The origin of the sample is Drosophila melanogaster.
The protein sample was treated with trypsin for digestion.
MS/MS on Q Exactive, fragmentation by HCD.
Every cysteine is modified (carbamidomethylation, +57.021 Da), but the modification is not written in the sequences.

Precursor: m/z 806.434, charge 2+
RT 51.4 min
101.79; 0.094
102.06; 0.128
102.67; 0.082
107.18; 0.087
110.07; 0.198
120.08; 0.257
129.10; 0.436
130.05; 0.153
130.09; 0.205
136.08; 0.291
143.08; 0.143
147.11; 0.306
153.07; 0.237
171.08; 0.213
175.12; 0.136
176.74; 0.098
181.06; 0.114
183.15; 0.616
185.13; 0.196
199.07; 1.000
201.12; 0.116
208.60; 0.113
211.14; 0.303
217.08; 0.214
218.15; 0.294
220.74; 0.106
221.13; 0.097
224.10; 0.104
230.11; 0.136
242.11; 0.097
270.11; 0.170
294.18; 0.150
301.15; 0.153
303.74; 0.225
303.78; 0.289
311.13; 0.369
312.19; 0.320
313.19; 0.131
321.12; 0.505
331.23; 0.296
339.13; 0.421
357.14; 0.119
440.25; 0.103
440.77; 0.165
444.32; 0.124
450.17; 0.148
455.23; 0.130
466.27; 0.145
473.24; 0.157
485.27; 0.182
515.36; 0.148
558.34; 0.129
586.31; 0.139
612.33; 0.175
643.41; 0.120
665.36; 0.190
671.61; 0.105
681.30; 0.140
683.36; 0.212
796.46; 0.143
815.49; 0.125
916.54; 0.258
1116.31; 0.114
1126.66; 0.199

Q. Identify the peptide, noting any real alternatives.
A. [Gln->pyro-Glu]-QGTSEPLTTAQAIIAK (0.99)

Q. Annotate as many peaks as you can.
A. 102.06 immonium E; 129.10 y1-H2O; 130.09 y1-NH3; 147.11 y1; 201.12 y2-NH3; 218.15 y2; 242.11 a3; 270.11 b3; 294.18 internal PLT-H2O; 301.15 internal TAQ; 312.19 internal PLT; 313.19 internal QAI; 331.23 y3; 339.13 b4-H2O; 357.14 b4; 444.32 y4; 515.36 y5; 643.41 y6; 815.49 y8; 916.54 y9; 1126.66 y11

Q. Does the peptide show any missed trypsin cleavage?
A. None.

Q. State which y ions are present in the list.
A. y1, y2, y3, y4, y5, y6, y8, y9 and y11.

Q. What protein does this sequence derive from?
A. Bent, isoform F (bt, D1YSG0), residues 5154 to 5169.

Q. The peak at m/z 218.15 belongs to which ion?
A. m/z 218.15 = y2; the last 2 residues (AK), charge 1+.